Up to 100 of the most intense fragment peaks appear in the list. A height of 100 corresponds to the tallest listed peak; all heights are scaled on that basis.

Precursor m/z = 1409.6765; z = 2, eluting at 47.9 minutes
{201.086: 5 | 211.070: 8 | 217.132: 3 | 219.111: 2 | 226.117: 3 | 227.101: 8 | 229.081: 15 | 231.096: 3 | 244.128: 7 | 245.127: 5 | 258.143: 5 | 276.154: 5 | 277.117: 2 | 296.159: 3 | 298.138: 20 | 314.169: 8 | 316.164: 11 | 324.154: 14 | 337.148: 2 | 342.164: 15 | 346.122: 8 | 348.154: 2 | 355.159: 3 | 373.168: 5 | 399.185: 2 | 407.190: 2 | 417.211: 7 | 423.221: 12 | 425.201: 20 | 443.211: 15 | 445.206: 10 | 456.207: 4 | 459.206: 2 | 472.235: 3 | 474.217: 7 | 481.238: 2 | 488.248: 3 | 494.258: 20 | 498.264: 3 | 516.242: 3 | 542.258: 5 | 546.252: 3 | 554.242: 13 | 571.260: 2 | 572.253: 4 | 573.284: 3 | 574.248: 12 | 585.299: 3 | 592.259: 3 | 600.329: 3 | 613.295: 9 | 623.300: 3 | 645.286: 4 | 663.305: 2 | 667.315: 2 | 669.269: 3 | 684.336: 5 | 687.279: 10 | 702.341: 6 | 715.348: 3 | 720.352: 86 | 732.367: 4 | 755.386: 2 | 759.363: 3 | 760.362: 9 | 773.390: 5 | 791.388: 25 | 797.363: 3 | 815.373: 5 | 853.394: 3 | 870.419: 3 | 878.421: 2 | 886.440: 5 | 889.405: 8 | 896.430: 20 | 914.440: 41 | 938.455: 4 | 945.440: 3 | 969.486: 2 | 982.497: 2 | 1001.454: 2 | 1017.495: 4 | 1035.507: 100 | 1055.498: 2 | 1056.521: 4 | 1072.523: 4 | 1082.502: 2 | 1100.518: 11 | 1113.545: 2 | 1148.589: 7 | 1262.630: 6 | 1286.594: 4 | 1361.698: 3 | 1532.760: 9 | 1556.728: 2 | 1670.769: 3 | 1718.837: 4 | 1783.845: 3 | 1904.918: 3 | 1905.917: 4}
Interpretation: [+26.0157]-DSITEDKVWWGNVNIPFAPEAFEK (fairly high)
Cleavages seen: 20 of 23 | Protein: Phosphoenolpyruvate carboxykinase (ATP) (pckA, A5FK68) | Protein positions: 70-93 | Protein's organism: Flavobacterium johnsoniae | Neutral mass: 2817.338 Da | Order not fixed by the main ion series: D1-S2, G11-N12, E23-K24
Marked peaks: 201.086 (a2) | 211.070 (b2-H2O) | 217.132 (PF-CO internal) | 219.111 (FA internal) | 227.101 (PE internal) | 229.081 (b2) | 231.096 (TE internal) | 244.128 (DK internal) | 245.127 (PF internal) | 258.143 (y2-H2O) | 276.154 (y2) | 277.117 (FE internal) | 298.138 (APE internal) | 314.169 (a3) | 316.164 (PFA internal) | 324.154 (b3-H2O) | 342.164 (b3) | 346.122 (TED internal) | 348.154 (EAF internal) | 355.159 (EDK-H2O internal) | 373.168 (EDK internal) | 423.221 (y3) | 425.201 (b4-H2O) | 443.211 (b4) | 445.206 (FAPE internal) | 459.206 (ITED internal) | 472.235 (VWW internal) | 474.217 (TEDK internal) | 494.258 (y4) | 542.258 (PFAPE internal) | 554.242 (b5-H2O) | 572.253 (b5) | 574.248 (PEAFE internal) | 600.329 (KVWW internal) | 613.295 (PFAPEA internal) | 623.300 (y5) | 669.269 (b6-H2O) | 687.279 (b6) | 702.341 (y6-H2O) | 720.352 (y6) | 791.388 (y7) | 797.363 (b7-H2O) | 815.373 (b7) | 886.440 (a8) | 896.430 (b8-H2O) | 914.440 (b8) | 938.455 (y8) | 1017.495 (y9-H2O) | 1035.507 (y9) | 1072.523 (a9) | 1082.502 (b9-H2O) | 1100.518 (b9) | 1148.589 (y10) | 1262.630 (y11) | 1286.594 (b10) | 1361.698 (y12) | 1532.760 (y14) | 1556.728 (b13) | 1670.769 (b14) | 1718.837 (y15) | 1783.845 (b15) | 1904.918 (y16) | 1905.917 (y16 isotope)

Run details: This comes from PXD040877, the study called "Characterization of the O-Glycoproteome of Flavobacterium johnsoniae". Species sampled: Flavobacterium johnsoniae UW101. Conditions of this sample: strain: UW101; material: soluble fraction; extract: SDS-PAGE gel bands, trypsin digest. Proteins were cut into peptides with trypsin. Tandem mass spectra were obtained on Orbitrap Fusion Lumos.